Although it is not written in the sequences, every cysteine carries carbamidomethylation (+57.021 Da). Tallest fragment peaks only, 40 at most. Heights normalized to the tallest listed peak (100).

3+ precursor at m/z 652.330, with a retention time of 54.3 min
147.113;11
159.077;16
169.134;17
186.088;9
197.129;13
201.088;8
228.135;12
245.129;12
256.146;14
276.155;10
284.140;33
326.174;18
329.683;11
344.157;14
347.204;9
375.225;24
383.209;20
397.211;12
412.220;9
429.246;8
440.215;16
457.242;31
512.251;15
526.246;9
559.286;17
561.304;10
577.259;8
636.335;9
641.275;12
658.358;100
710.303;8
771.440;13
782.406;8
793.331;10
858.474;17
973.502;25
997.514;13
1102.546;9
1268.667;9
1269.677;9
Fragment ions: 147.113 [y1 +K]; 276.155 [y2 +E]; 375.225 [y3 +V]; 561.304 [y4 +W]; 658.358 [y5 +P]; 329.683 [y5^2]; 771.440 [y6 +L]; 858.474 [y7 +S]; 973.502 [y8 +D]; 1102.546 [y9 +E]; 159.077 [b2 +SA]; 344.157 [b4 +AN]; 457.242 [b5 +L]; 782.406 [b8 +PVE]; 440.215 [b5-17]; 636.335 [b7-17]; 429.246 [a5]; 169.134 [internal-PV-28]; 186.088 [internal-AN]; 197.129 [internal-PV]; 201.088 [internal-EA]; 256.146 [internal-PW-28]; 284.140 [internal-PW]; 326.174 [internal-PVE]; 383.209 [internal-PWV]; 397.211 [internal-PVEA]; 512.251 [internal-PWVE]; 641.275 [internal-PVEAED]
Call: SAANLPVEAEDSLPWVEK
Match probability: 0.99
Calculated monoisotopic mass: 1953.9684 Da | Cleavages seen: 13 of 17 | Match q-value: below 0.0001 | Protein: Replication factor C subunit 3 (FUG_LOCUS355990, A0A4U9FAU9) | Observed mass: 1953.968 Da | Residues the ladder does not order: S1-A2, A3-N4, P6-E8
Probable co-eluting peptide: LNTPFITGIYFKPDTAR (3+), giving 228.135 [b2]; 347.204 [y3]; 559.286 [y5]; 997.514 [y8]; 1268.667 [y11]

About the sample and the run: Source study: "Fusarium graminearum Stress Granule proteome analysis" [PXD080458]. Species of origin: Fusarium graminearum. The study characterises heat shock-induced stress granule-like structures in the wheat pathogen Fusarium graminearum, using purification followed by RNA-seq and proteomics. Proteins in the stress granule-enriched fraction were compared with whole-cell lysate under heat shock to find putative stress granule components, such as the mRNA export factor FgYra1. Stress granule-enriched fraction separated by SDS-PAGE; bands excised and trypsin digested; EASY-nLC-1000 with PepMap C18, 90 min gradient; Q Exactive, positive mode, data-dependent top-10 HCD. Experimental condition: extract: stress granule-enriched fraction. Proteins were cut into peptides with trypsin. Acquisition instrument: Q Exactive.